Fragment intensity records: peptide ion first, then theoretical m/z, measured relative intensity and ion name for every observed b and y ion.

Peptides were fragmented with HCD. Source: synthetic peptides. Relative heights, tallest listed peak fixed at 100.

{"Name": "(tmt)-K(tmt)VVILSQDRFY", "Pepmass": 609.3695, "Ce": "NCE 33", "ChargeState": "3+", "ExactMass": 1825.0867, "peaks": {"393.286": [100, "b3 2+"], "449.828": [56, "b4 2+"], "671.429": [53, "b8 2+"], "928.452": [43, "y7"], "485.251": [42, "y3"], "506.370": [33, "b5 2+"], "343.752": [31, "b2 2+"], "815.368": [31, "y6"], "1041.536": [30, "y8"], "294.218": [27, "b1 2+"], "549.886": [16, "b6 2+"], "1140.605": [13, "y9"], "182.081": [10, "y1"], "728.336": [9, "y5"], "329.150": [7, "y2"], "587.428": [7, "b1"], "1239.673": [6, "y10"]}}

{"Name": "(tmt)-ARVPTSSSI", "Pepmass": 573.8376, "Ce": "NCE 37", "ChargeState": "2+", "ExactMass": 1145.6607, "peaks": {"508.290": [100, "b8 2+"], "219.134": [60, "y2"], "464.774": [44, "b7 2+"], "132.102": [25, "y1"], "591.298": [24, "y6"], "457.308": [19, "b2"], "377.742": [18, "b5 2+"], "421.258": [16, "b6 2+"], "556.377": [11, "b3"], "928.541": [11, "b7"], "1015.573": [11, "b8"], "306.166": [9, "y3"], "841.509": [8, "b6"], "301.207": [7, "b1"], "846.468": [7, "y8"], "327.218": [6, "b4 2+"], "754.477": [6, "b5"], "690.367": [5, "y7"], "393.198": [4, "y4"]}}

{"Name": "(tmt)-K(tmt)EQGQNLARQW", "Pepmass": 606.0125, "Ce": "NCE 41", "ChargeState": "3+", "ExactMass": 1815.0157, "peaks": {"572.330": [100, "b6 2+"], "515.308": [39, "b5 2+"], "358.739": [27, "b2 2+"], "628.872": [21, "b7 2+"], "422.768": [19, "b3 2+"], "451.279": [18, "b4 2+"], "664.390": [15, "b8 2+"], "673.378": [13, "y5"], "972.501": [10, "y8"], "294.218": [9, "b1 2+"], "1100.560": [9, "y9"], "560.294": [8, "y4"], "787.421": [8, "y6"], "1229.602": [8, "y10"], "205.097": [7, "y1"], "489.257": [6, "y3"], "587.428": [4, "b1"], "915.480": [4, "y7"], "333.156": [3, "y2"], "1143.652": [3, "b6"], "716.471": [2, "b2"], "844.529": [2, "b3"], "901.551": [2, "b4"], "1029.609": [2, "b5"], "742.441": [1, "b9 2+"]}}

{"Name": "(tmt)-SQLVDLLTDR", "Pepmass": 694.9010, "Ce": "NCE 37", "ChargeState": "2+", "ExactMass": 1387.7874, "peaks": {"772.440": [100, "b5"], "617.362": [82, "y5"], "175.119": [79, "y1"], "558.345": [30, "b3"], "885.524": [30, "b6"], "445.261": [25, "b2"], "657.413": [18, "b4"], "1214.683": [18, "b9"], "317.202": [16, "b1"], "998.608": [12, "b7"], "944.541": [11, "y8"], "732.389": [9, "y6"], "831.457": [9, "y7"], "1072.600": [7, "y9"], "290.146": [5, "y2"], "391.194": [5, "y3"], "504.278": [5, "y4"], "1099.656": [2, "b8"]}}